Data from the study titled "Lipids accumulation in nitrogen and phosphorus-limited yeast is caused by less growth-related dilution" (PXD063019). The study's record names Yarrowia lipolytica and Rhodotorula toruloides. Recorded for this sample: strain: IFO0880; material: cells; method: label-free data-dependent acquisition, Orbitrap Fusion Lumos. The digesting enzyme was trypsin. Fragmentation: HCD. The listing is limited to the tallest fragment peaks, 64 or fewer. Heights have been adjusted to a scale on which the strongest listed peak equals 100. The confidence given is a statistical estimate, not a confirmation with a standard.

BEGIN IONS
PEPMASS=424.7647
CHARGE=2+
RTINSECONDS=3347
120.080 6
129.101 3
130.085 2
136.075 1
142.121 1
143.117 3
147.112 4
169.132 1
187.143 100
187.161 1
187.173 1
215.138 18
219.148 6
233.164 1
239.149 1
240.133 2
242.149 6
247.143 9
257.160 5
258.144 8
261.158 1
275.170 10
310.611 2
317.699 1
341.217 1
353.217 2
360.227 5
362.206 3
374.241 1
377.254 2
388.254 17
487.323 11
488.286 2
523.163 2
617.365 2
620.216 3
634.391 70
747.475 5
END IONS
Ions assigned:
| m/z | ion |
|---|---|
| 120.080 | imm F |
| 129.101 | y1-H2O |
| 130.085 | y1-NH3 |
| 147.112 | y1 |
| 187.143 | a2 |
| 215.138 | b2 |
| 219.148 | FV-CO internal |
| 233.164 | LF-CO internal |
| 242.149 | LQ internal |
| 247.143 | FV internal |
| 257.160 | y2-H2O |
| 258.144 | y2-NH3 |
| 261.158 | LF internal |
| 275.170 | y2 |
| 317.699 | y5 2+ |
| 341.217 | VLQ internal |
| 360.227 | LFV internal |
| 362.206 | b3 |
| 374.241 | y6 2+ |
| 388.254 | y3 |
| 487.323 | y4 |
| 488.286 | FVLQ internal |
| 617.365 | y5-NH3 |
| 634.391 | y5 |
| 747.475 | y6 |
Top candidate: TLFVLQK [confident]
Formula: C41H69N9O10 | Calculated mass: 847.5167 Da | Explained intensity: 93% | Bonds covered: 6 of 6 | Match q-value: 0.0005 | Observed mass: 847.515 Da